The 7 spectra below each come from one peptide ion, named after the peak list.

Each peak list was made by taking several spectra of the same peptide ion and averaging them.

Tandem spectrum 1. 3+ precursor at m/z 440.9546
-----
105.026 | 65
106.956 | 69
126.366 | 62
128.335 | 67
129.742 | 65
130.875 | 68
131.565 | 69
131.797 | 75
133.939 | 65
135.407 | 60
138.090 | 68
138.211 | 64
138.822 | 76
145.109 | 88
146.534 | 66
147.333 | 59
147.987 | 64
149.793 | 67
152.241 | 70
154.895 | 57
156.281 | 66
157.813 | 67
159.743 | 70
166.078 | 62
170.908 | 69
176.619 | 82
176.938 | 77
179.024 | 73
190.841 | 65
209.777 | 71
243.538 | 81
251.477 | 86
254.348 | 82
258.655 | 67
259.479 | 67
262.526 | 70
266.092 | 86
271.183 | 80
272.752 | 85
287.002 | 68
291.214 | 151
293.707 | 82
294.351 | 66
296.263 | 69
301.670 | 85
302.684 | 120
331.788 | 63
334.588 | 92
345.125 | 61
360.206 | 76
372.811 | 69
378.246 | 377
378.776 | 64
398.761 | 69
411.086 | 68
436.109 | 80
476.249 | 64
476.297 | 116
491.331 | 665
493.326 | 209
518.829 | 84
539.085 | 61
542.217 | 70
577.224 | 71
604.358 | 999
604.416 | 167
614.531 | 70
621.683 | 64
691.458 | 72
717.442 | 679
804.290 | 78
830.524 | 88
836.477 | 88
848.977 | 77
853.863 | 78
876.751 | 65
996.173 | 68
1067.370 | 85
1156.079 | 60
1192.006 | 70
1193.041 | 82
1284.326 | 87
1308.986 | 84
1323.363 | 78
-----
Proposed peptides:
* [+144.1021]-LAFQLLLSK[+144.1021]: very high
Modifications: an iTRAQ 4-plex tag on the N-terminus and an iTRAQ 4-plex tag on K9
Identified fragments: 291.214 y1 +K[+144.1021], 378.246 y2 +S, 491.331 y3 +L, 604.416 y4 +L, 476.297 b3 +[+144.1021]-LAF, 604.358 b4 +Q, 717.442 b5 +L, 830.524 b6 +L, 293.707 y4-H2O^2+, 145.109 cleaved tag

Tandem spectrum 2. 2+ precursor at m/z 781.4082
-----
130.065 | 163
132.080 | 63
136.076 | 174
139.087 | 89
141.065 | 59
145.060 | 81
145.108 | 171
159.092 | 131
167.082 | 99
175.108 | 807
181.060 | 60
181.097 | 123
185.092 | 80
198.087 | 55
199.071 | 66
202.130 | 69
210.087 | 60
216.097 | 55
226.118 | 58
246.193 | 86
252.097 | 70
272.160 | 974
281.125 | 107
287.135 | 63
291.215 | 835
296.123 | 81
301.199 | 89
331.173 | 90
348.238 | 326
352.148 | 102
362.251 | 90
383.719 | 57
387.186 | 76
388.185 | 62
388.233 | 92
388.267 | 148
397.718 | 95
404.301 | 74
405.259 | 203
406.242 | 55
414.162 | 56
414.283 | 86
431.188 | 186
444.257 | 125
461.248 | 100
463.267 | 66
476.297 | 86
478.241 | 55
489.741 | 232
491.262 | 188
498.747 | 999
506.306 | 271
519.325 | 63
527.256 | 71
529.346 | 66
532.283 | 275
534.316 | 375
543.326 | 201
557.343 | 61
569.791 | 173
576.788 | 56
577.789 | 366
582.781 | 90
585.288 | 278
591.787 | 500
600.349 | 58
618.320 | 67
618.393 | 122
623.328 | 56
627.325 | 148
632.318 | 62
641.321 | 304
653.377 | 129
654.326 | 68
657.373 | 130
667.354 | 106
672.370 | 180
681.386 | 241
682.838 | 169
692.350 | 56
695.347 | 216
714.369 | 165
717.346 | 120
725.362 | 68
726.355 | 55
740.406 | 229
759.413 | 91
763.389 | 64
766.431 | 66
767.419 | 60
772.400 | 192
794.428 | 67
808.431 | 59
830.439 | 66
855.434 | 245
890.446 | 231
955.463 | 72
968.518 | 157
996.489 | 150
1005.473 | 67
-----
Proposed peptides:
* [+144.1021]-LEGLDTGW[+15.9949]NALGR: high
Modifications: an iTRAQ 4-plex tag on the N-terminus and oxidation on W8
Identified fragments: 890.446 y8, 1005.473 y9 +D, 444.257 b3 +[+144.1021]-LEG, 557.343 b4 +L, 672.370 b5 +D, 830.439 b7 +TG, 529.346 a4, 772.400 precursor-H2O^2+, 159.092 imm W, 145.108 cleaved tag

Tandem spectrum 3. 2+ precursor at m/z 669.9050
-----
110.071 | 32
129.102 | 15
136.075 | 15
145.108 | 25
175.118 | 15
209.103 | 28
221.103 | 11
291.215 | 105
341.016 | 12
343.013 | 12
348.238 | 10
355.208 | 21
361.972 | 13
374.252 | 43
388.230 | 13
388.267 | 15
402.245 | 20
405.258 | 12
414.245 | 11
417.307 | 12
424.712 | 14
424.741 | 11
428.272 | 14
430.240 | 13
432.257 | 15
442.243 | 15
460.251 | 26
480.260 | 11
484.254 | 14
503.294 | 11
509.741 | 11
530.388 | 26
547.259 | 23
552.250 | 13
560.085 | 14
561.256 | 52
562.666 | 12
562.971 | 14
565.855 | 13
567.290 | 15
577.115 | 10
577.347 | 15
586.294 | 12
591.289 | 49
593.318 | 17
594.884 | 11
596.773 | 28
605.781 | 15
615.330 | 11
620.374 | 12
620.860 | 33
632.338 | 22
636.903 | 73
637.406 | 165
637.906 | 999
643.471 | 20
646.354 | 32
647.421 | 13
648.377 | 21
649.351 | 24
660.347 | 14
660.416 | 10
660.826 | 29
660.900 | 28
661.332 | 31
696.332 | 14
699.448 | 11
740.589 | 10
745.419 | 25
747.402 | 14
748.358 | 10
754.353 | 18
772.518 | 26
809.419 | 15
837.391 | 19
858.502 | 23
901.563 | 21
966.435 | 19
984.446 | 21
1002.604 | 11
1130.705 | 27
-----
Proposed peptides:
* [+144.1021]-K[+144.1021]LLEEM[+15.9949]K[+144.1021]: high
Modifications: an iTRAQ 4-plex tag on the N-terminus, an iTRAQ 4-plex tag on K1, oxidation on M6 and an iTRAQ 4-plex tag on K7
Identified fragments: 291.215 y1 +K[+144.1021], 567.290 y3 +EM[+15.9949], 696.332 y4 +E, 809.419 y5 +L, 417.307 b1 +[+144.1021]-K[+144.1021], 530.388 b2 +L, 643.471 b3 +L, 772.518 b4 +E, 901.563 b5 +E, 374.252 y2-CH4SO, 503.294 y3-CH4SO, 632.338 y4-CH4SO, 745.419 y5-CH4SO, 858.502 y6-CH4SO, 637.906 precursor-CH4SO^2+, 660.900 precursor-H2O^2+, 145.108 cleaved tag

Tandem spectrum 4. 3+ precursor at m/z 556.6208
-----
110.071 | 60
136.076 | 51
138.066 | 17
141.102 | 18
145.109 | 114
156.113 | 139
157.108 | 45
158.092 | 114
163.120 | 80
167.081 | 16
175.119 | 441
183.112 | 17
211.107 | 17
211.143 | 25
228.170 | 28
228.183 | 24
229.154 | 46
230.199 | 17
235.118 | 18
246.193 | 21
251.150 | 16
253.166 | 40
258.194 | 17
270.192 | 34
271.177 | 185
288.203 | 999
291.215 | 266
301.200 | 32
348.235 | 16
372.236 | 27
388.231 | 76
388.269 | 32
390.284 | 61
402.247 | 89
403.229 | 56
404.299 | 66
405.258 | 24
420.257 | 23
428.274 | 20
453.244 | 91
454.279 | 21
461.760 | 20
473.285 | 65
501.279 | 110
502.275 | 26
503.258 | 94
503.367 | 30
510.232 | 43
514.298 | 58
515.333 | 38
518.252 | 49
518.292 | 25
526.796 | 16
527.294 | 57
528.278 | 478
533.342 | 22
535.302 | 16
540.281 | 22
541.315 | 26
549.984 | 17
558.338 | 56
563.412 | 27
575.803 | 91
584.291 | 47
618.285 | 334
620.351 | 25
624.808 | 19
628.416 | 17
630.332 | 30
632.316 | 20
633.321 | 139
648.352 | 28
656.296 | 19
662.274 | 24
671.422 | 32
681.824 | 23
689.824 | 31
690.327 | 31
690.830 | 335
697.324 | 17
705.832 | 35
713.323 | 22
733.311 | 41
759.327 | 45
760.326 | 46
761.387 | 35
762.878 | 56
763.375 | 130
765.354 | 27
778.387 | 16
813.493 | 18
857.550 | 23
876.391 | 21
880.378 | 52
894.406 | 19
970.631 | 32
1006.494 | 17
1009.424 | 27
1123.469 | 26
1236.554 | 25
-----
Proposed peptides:
* [+144.1021]-LNEFDK[+144.1021]DDDIR: very high
Modifications: an iTRAQ 4-plex tag on the N-terminus and an iTRAQ 4-plex tag on K6
Identified fragments: 175.119 y1 +R, 288.203 y2 +I, 403.229 y3 +D, 518.252 y4 +D, 453.244 y6^2+ +K[+144.1021]D, 584.291 y8^2+ +FD, 705.832 y10^2+ +NE, 258.194 b1 +[+144.1021]-L, 372.236 b2 +N, 501.279 b3 +E, 648.352 b4 +F, 763.375 b5 +D, 518.292 b6^2+ +K[+144.1021], 575.803 b7^2+ +D, 633.321 b8^2+ +D, 690.830 b9^2+ +D, 157.108 y1-H2O, 158.092 y1-NH3, 270.192 y2-H2O, 271.177 y2-NH3, 697.324 y10-NH3^2+, 630.332 b4-H2O, 624.808 b8-NH3^2+, 681.824 b9-H2O^2+, 230.199 a1, 473.285 a3, 620.351 a4, 388.231 internal-DK[+144.1021], 503.258 internal-DK[+144.1021]D, 535.302 internal-FDK[+144.1021], 618.285 internal-DK[+144.1021]DD, 145.109 cleaved tag, 502.275 b3 M+1

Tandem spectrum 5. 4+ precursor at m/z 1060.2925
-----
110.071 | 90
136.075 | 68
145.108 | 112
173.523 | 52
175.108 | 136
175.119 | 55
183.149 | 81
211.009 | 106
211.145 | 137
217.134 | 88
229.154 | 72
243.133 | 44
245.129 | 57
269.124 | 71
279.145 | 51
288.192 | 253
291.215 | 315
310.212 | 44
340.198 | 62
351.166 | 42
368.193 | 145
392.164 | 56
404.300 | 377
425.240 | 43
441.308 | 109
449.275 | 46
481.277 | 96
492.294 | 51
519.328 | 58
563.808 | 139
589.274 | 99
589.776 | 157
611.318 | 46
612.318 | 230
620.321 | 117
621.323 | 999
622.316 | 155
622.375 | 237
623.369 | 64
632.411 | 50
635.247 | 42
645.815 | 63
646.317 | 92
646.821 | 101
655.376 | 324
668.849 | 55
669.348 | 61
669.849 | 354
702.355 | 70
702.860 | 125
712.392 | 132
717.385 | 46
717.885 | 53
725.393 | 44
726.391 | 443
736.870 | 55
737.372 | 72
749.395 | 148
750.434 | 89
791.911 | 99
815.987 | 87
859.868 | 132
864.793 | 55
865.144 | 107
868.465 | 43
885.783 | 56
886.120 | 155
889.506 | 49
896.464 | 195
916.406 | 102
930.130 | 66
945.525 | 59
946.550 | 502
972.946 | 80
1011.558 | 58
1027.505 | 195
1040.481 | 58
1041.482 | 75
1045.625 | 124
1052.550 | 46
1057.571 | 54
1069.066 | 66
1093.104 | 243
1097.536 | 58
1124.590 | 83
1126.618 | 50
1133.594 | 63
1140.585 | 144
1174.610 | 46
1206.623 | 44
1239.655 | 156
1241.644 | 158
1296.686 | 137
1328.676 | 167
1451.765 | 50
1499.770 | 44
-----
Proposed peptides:
* [+144.1021]-HTK[+144.1021]IENDDPLMPFM[+15.9949]QDFEDIQK[+144.1021]DIEQLDIK[+144.1021]: very high
Modifications: an iTRAQ 4-plex tag on the N-terminus, an iTRAQ 4-plex tag on K3, oxidation on M14, an iTRAQ 4-plex tag on K22 and an iTRAQ 4-plex tag on K30
Identified fragments: 291.215 y1 +K[+144.1021], 404.300 y2 +I, 519.328 y3 +D, 632.411 y4 +L, 889.506 y6 +EQ, 815.987 y11^2+, 1069.066 y15^2+, 1206.623 y17^2+ +M[+15.9949]Q, 1328.676 y19^2+ +PF, 886.120 y19^3+, 449.275 b5^2+, 1126.618 b7 +ND, 563.808 b7^2+, 1241.644 b8 +D, 621.323 b8^2+, 669.849 b9^2+ +P, 1451.765 b10 +L, 726.391 b10^2+, 791.911 b11^2+ +M, 750.434 y10-H2O^2+, 1124.590 y16-NH3^2+, 1174.610 y17-CH4SO^2+, 1296.686 y19-CH4SO^2+, 612.318 b8-H2O^2+, 717.385 b10-H2O^2+, 717.885 b10-NH3^2+, 392.164 internal-PFM[+15.9949], 635.247 internal-PFM[+15.9949]QD, 110.071 imm H, 145.108 cleaved tag

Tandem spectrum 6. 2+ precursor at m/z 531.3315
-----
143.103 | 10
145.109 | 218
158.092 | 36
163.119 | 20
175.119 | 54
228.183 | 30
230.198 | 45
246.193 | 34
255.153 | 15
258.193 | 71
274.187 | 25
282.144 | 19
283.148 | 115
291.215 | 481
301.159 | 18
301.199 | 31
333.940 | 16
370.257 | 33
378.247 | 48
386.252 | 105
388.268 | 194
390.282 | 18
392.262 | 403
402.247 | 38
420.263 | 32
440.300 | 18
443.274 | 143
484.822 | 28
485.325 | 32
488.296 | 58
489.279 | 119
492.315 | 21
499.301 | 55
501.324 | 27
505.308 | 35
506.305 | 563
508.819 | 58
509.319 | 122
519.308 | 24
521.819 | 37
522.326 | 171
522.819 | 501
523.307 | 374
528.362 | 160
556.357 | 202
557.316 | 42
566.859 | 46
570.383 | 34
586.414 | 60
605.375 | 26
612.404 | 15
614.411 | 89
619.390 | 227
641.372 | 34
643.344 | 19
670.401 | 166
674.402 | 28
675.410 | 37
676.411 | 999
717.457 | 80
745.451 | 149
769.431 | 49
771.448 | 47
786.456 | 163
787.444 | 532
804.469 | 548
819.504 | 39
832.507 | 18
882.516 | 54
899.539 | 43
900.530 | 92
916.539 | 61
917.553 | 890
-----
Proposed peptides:
* [+144.1021]-LQGLNTK[+144.1021]: very high
Modifications: an iTRAQ 4-plex tag on the N-terminus and an iTRAQ 4-plex tag on K7
Identified fragments: 291.215 y1 +K[+144.1021], 392.262 y2 +T, 506.305 y3 +N, 619.390 y4 +L, 676.411 y5 +G, 804.469 y6 +Q, 258.193 b1 +[+144.1021]-L, 386.252 b2 +Q, 443.274 b3 +G, 556.357 b4 +L, 670.401 b5 +N, 771.448 b6 +T, 274.187 y1-NH3, 488.296 y3-H2O, 489.279 y3-NH3, 786.456 y6-H2O, 787.444 y6-NH3, 230.198 a1, 528.362 a4, 522.326 precursor-H2O^2+, 522.819 precursor-NH3^2+, 145.109 cleaved tag

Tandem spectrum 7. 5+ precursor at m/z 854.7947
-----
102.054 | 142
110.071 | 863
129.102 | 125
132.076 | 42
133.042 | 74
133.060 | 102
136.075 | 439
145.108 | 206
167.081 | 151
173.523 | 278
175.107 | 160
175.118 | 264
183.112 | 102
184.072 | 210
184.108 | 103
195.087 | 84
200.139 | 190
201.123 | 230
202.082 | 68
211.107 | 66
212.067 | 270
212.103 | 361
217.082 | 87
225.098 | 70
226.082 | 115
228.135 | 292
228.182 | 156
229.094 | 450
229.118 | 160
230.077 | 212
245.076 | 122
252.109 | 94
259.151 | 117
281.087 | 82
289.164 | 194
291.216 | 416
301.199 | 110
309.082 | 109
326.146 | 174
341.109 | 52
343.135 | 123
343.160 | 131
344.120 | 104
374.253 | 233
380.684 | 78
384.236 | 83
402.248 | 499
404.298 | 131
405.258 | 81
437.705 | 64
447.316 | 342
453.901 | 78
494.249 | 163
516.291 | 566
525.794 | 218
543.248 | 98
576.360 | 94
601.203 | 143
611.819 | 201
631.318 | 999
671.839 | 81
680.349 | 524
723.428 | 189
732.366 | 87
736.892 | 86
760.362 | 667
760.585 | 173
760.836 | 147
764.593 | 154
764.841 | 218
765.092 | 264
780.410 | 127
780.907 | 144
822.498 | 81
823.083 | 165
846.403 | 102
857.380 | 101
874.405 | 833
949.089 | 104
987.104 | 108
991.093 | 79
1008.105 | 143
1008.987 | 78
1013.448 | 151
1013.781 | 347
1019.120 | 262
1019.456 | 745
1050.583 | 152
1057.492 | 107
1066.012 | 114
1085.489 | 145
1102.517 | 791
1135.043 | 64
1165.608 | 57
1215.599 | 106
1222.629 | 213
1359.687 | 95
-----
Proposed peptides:
* [+144.1021]-GSINDENLDIPNNC[+57.0215]DTSHNNNNNSIHGDNNVFEK[+144.1021]R: very high
Modifications: an iTRAQ 4-plex tag on the N-terminus, carbamidomethylation on C14 and an iTRAQ 4-plex tag on K34
Identified fragments: 175.118 y1 +R, 447.316 y2 +K[+144.1021], 576.360 y3 +E, 723.428 y4 +F, 822.498 y5 +V, 1050.583 y7 +NN, 525.794 y7^2+, 1165.608 y8 +D, 1222.629 y9 +G, 611.819 y9^2+, 1359.687 y10 +H, 680.349 y10^2+, 453.901 y10^3+, 736.892 y11^2+ +I, 780.410 y12^2+ +S, 1019.120 y25^3+, 289.164 b2 +[+144.1021]-GS, 402.248 b3 +I, 516.291 b4 +N, 631.318 b5 +D, 760.362 b6 +E, 874.405 b7 +N, 1102.517 b9 +LD, 1215.599 b10 +I, 671.839 y10-NH3^2+, 384.236 b3-H2O, 1085.489 b9-NH3, 374.253 a3, 732.366 a6, 846.403 a7, 183.112 internal-SI-H2O, 184.072 internal-NS-H2O, 184.108 internal-PN-CO, 195.087 internal-HG, 200.139 internal-IN-CO, 201.123 internal-SI, 202.082 internal-NS, 212.103 internal-PN, 217.082 internal-DT, 225.098 internal-SH, 228.135 internal-IN, 229.094 internal-NN, 229.118 internal-LD, 230.077 internal-ND, 245.076 internal-DE, 252.109 internal-HN, 326.146 internal-PNN, 343.135 internal-NNN, 343.160 internal-IND, 344.120 internal-DNN, 601.203 internal-PNNC[+57.0215]D, 102.054 imm E, 110.071 imm H, 133.042 imm C(cam), 145.108 cleaved tag, 780.907 y12^2+ M+1, 1019.456 y25^3+ M+1

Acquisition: The specimen is from Plasmodium falciparum. Frag. method: HCD.